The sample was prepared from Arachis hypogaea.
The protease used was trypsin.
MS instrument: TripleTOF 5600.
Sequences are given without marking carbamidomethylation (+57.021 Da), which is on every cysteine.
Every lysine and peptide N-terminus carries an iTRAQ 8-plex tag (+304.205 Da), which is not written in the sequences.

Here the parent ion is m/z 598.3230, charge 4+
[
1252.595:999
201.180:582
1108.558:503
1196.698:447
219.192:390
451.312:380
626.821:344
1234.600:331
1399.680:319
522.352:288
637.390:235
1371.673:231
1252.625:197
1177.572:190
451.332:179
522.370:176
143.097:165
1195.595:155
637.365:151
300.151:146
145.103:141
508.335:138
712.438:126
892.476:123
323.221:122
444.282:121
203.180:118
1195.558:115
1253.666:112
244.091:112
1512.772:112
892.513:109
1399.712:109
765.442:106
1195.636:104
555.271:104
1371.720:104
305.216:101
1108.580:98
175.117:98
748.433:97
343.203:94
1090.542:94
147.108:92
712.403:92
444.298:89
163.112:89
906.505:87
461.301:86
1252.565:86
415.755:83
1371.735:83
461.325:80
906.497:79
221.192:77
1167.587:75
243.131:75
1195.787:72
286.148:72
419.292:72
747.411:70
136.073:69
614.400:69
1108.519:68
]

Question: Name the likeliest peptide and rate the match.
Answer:
  RPSSSSSDSGFLLQDAK (99%)

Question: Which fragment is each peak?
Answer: y1 451.312, y2 522.352, y3 637.390, y4 765.442, b6 906.497, b8 1108.558, b9 1195.595, b10 1252.595, b11 1399.680, b12 1512.772, b8-H2O 1090.542, b9-H2O 1177.572, b10-H2O 1234.600, a9 1167.587, cleaved tag 305.216

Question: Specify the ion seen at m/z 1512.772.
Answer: That peak, m/z 1512.772, is b12: the first 12 residues (RPSSSSSDSGFL), charge 1+.

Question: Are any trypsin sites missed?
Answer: None.

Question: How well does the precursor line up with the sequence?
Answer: Theory gives m/z 598.3247; the error is then -2.9 ppm.